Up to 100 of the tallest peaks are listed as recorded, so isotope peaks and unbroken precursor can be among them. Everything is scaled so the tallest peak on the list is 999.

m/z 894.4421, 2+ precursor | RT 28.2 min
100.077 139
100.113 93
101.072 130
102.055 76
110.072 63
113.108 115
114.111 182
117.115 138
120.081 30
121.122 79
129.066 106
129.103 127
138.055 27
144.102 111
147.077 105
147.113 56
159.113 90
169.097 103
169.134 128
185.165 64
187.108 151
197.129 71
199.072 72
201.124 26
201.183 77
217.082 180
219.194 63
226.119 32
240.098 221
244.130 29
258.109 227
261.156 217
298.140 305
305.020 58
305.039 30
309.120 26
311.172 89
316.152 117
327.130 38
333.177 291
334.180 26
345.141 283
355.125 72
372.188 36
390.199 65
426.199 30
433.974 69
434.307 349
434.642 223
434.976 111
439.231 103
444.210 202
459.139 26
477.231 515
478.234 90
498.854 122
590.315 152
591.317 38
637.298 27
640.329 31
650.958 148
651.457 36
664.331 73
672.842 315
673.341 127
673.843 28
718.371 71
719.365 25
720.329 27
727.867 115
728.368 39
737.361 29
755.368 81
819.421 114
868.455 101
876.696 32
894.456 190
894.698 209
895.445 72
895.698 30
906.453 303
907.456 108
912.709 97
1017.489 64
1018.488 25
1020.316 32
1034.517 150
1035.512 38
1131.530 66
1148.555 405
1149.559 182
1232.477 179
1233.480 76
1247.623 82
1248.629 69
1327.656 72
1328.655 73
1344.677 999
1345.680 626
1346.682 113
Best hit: VSEQPVNQSTQISENK [99%]
Modifications: none | Formula: C73H122N22O30 | Monoisotopic mass: 1786.8697 Da | Bond coverage: 14 of 15 | Organism: Homo sapiens | Order not fixed by the main ion series: V1-S2
Peak identities: 1344.677 [y12]; 1345.680 [y12 isotope]; 477.231 [y4]; 1148.555 [y10]; 672.842 [y12++]; 298.140 [b3-H2O]; 906.453 [y8]; 345.141 [int. SEQ]; 258.109 [int. EQ]; 240.098 [int. EQ-H2O]; 261.156 [y2]; 444.210 [b4]; 1149.559 [y10 isotope]; 217.082 [int. SE]; 590.315 [y5]; 187.108 [b2]; 1034.517 [y9]; 101.072 [immonium Q]; 169.134 [int. PV-CO]; 129.103 [y1-H2O]; 673.341 [y12++ isotope]; 316.152 [b3]; 727.867 [y13-H2O++]; 819.421 [y7]; 1346.682 [y12 2nd isotope]; 907.456 [y8 isotope]; 169.097 [b2-H2O]; 439.231 [int. QPVN]; 159.113 [a2]; 478.234 [y4 isotope]; 311.172 [int. PVN]; 1247.623 [y11]; 102.055 [immonium E]; 664.331 [y12-NH3++]; 1328.655 [y12-NH3 isotope]; 199.072 [int. SE-H2O]; 1327.656 [y12-NH3]; 197.129 [int. PV]; 718.371 [y6]; 1248.629 [y11 isotope]; 1131.530 [y10-NH3]; 390.199 [y3]; 1017.489 [y9-NH3]; 147.113 [y1]; 728.368 [y13-H2O++ isotope]; 1035.512 [y9 isotope]; 591.317 [y5 isotope]; 327.130 [int. SEQ-H2O]; 372.188 [y3-H2O]; 226.119 [int. QP]; 640.329 [b6]; 426.199 [b4-H2O]; 244.130 [y2-NH3]; 673.843 [y12++ 2nd isotope]; 201.124 [int. IS]; 1018.488 [y9-NH3 isotope]

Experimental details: Sample organism: Homo sapiens. The sample: material: kidney tissue; method: LC-MS/MS, Q Exactive HF. Fragmentation mode: HCD.